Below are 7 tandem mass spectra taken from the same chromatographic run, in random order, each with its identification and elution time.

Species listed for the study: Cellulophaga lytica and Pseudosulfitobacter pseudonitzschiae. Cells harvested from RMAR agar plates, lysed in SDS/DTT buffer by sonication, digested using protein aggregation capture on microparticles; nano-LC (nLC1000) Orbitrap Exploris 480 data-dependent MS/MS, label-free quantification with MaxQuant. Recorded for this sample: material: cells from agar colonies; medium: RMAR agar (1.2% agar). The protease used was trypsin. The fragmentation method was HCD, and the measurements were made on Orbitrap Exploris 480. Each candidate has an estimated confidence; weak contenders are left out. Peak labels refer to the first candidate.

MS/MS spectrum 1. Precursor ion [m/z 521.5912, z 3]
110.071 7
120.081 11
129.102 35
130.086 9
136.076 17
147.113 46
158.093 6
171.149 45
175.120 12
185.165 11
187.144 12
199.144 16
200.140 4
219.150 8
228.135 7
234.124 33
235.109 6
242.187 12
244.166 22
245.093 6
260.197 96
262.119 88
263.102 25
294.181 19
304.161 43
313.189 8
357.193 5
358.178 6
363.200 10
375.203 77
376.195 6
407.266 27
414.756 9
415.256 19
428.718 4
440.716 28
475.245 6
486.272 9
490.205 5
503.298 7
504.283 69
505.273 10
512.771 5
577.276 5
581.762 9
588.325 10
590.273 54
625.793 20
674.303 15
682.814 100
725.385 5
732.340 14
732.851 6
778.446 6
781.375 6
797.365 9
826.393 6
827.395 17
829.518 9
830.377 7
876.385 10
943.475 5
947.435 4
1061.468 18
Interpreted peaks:
ion	m/z
imm(F)	120.081
y1-NH3	158.093
a2	171.149
y1	175.120
b2	199.144
y2	304.161
b3	313.189
y7 2+	440.716
y10-NH3 2+	581.762
y10 2+	590.273
y11 2+	625.793
y12-NH3 2+	674.303
y12 2+	682.814
Peptide candidates:
- VVNAPSDGFTRDER - firm
tR = 15.8 min

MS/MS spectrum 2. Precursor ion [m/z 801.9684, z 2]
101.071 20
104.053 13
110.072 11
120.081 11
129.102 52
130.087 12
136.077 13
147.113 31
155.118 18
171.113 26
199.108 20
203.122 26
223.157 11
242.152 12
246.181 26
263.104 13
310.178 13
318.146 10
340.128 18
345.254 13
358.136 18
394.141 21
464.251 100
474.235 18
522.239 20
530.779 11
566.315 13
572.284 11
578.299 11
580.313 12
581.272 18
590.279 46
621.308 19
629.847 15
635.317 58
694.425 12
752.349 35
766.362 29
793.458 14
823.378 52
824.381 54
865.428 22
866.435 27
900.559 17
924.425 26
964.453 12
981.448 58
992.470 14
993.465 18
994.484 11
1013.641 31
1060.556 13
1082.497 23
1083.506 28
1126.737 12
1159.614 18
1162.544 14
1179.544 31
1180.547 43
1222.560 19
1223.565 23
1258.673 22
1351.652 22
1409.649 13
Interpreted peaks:
ion	m/z
imm(F)	120.081
y1-H2O	129.102
y1-NH3	130.087
y1	147.113
y2	246.181
y3	345.254
b9-H2O 2+	464.251
b10 2+	530.779
b6-H2O	572.284
b11 2+	580.313
b12 2+	629.847
y13 2+	694.425
precursor-NH3 2+	793.458
y8	900.559
y9	1013.641
b10	1060.556
y10	1126.737
b11	1159.614
b12	1258.673
Peptide candidates:
- TNGGFILKNDVVVVK - firm
tR = 28.4 min

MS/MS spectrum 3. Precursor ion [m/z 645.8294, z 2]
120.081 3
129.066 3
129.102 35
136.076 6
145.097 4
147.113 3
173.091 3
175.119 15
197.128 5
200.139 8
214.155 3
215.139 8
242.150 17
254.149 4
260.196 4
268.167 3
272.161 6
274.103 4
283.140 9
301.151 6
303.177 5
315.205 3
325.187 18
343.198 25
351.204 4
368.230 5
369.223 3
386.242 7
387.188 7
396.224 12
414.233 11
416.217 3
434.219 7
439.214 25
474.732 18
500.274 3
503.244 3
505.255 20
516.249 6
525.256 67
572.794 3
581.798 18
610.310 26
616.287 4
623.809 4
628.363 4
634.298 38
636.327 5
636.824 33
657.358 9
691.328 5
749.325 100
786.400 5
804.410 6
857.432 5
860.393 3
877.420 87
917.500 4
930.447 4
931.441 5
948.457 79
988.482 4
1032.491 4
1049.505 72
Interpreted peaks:
ion	m/z
b2	129.066
int(TA-CO)	145.097
int(TA)	173.091
y1	175.119
int(IT-H2O)	197.128
int(AK)	200.139
a3	214.155
int(IT)	215.139
b3	242.150
int(GIT-H2O)	254.149
int(GIT)	272.161
y2	303.177
a4	315.205
b4-H2O	325.187
b4	343.198
a5	386.242
b5-H2O	396.224
b5	414.233
int(TAKD)	416.217
y3	434.219
y7 2+	439.214
y8 2+	474.732
y4	505.255
y9-H2O 2+	516.249
y9 2+	525.256
y10-H2O 2+	572.794
y10 2+	581.798
y11 2+	610.310
y5-H2O	616.287
y5	634.298
precursor-H2O 2+	636.824
b7	657.358
y6	749.325
b8	786.400
b9	857.432
y7-NH3	860.393
y7	877.420
y8-H2O	930.447
y8	948.457
b10	988.482
y9	1049.505
Peptide candidates:
- AGITAKDEAMQR - firm
tR = 21.5 min

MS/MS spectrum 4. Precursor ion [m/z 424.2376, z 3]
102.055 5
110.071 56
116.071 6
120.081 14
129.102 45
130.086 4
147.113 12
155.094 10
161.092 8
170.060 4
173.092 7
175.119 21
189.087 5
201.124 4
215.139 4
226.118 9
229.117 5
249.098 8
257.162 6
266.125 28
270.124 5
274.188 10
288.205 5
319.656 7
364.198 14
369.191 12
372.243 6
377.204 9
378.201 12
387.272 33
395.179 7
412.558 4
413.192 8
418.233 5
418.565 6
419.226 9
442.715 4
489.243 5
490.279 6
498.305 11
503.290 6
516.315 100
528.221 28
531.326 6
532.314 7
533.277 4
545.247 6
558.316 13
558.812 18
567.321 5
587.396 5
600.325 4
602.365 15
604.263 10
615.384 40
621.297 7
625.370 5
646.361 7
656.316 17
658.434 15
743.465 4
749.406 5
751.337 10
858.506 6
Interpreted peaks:
ion	m/z
imm(E)	102.055
imm(H)	110.071
imm(F)	120.081
y1	175.119
int(VE-CO)	201.124
int(VE)	229.117
b2-NH3	249.098
y2-NH3	257.162
b2	266.125
y2	274.188
b5-H2O 2+	319.656
b6-H2O 2+	369.191
y6 2+	372.243
y3	387.272
b3-H2O	395.179
b3	413.192
precursor-H2O 3+	418.233
precursor-H2O 3+ M+1	418.565
b7 2+	442.715
y4-H2O	498.305
y8 2+	503.290
y4	516.315
b4	528.221
y9-H2O 2+	558.316
y9-NH3 2+	558.812
y9 2+	567.321
y5	615.384
b5	656.316
y7	858.506
Peptide candidates:
- HQFDKVELVR - firm
tR = 17.5 min

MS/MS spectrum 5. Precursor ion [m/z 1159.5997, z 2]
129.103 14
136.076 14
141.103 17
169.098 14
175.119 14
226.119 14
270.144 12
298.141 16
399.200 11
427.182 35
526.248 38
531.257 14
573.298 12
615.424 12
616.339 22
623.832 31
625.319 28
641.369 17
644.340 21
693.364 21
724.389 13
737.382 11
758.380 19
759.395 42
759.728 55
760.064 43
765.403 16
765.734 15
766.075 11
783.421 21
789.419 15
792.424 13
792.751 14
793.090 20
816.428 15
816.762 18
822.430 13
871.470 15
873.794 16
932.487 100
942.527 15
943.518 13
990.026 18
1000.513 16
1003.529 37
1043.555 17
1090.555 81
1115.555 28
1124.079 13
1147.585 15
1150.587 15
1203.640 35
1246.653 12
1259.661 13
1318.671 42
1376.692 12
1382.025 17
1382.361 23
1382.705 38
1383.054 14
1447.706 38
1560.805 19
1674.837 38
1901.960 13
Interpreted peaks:
ion	m/z
a2	141.103
b2	169.098
y1	175.119
b3	270.144
b4-H2O	399.200
b6	531.257
b7	644.340
y5	693.364
b8	758.380
b9	871.470
y8	932.487
b10	1000.513
y9	1003.529
y10	1090.555
b11	1115.555
y21 2+	1124.079
precursor-H2O 2+	1150.587
y11	1203.640
y12	1318.671
y13	1447.706
y14	1560.805
y15	1674.837
b19	1901.960
Peptide candidates:
- APTFGGINLEDISAPAAFEIER - good
tR = 46.8 min

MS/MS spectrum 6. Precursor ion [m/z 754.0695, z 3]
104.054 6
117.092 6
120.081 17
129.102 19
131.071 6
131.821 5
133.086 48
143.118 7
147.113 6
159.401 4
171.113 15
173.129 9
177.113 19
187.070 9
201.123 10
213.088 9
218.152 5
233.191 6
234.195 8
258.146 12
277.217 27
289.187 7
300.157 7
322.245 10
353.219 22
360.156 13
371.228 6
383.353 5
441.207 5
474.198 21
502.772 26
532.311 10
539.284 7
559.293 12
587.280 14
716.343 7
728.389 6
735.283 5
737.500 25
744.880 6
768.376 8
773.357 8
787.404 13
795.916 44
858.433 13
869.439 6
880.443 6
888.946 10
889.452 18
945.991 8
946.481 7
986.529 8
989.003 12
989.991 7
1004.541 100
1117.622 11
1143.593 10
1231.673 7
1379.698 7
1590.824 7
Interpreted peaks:
ion	m/z
imm(F)	120.081
y1-H2O	129.102
a2	143.118
y1	147.113
b2	171.113
int(GE)	187.070
y2-NH3	201.123
int(PD)	213.088
y2	218.152
y5-NH3 2+	258.146
y3	289.187
int(LGE)	300.157
b4-H2O	353.219
int(PDF)	360.156
b4	371.228
int(PDFN)	474.198
y9 2+	502.772
y5	532.311
int(PDFNI)	587.280
y14-NH3 2+	787.404
y14 2+	795.916
y16-NH3 2+	880.443
y16 2+	888.946
y16 2+ M+1	889.452
y9-H2O	986.529
y18 2+	989.003
y9	1004.541
y10	1117.622
y11	1231.673
y14	1590.824
Peptide candidates:
- IGLSLGEPDFNIPDFIKDAAK - firm
tR = 48.2 min

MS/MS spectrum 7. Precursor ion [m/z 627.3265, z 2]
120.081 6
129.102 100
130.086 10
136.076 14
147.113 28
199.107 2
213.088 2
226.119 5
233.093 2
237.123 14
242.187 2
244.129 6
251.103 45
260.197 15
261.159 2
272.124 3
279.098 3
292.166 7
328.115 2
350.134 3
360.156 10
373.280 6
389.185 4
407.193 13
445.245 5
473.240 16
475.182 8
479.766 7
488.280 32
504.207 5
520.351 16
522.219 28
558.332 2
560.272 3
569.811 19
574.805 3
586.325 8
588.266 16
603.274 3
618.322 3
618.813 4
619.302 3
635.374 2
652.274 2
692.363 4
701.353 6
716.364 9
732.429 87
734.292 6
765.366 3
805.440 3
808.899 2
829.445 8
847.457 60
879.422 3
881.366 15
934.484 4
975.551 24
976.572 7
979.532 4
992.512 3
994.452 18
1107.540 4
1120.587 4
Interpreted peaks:
ion	m/z
imm(F)	120.081
y1-H2O	129.102
y1-NH3	130.086
imm(Y)	136.076
y1	147.113
int(DP)	213.088
y2-H2O	242.187
int(KD)	244.129
a2	251.103
y2	260.197
int(FL)	261.159
b2	279.098
int(YK)	292.166
int(DPD)	328.115
int(PDF)	360.156
y3	373.280
b3-H2O	389.185
b3	407.193
int(PDFL)	473.240
int(DPDF)	475.182
y8-NH3 2+	479.766
y8 2+	488.280
b4-H2O	504.207
y4	520.351
b4	522.219
y9 2+	569.811
int(PDFLI)	586.325
precursor-H2O 2+	618.322
precursor-NH3 2+	618.813
y5	635.374
y6	732.429
b6	734.292
y7-H2O	829.445
y7	847.457
b7	881.366
y8	975.551
b8	994.452
b9	1107.540
Peptide candidates:
- DYKDPDFLIK - firm
tR = 28.6 min